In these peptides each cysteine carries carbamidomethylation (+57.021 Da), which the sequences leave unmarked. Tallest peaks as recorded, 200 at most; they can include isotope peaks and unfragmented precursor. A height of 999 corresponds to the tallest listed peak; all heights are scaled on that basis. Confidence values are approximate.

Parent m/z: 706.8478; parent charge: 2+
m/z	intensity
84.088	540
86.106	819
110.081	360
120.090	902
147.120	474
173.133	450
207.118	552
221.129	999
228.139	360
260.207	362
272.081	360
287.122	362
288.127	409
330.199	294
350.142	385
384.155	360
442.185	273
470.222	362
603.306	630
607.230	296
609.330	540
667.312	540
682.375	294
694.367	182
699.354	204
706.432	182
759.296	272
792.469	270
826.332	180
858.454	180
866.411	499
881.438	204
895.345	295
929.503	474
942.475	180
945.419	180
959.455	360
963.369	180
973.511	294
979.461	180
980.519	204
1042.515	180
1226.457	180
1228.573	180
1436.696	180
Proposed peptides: unknown

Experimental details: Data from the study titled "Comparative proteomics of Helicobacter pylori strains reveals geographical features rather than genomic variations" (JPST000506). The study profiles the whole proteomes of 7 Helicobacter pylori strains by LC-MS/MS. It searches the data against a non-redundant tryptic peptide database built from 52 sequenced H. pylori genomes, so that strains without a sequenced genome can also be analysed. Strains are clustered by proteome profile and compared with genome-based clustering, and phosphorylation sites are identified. Sample conditions: organism: Helicobacter pylori. The proteins had been digested by trypsin.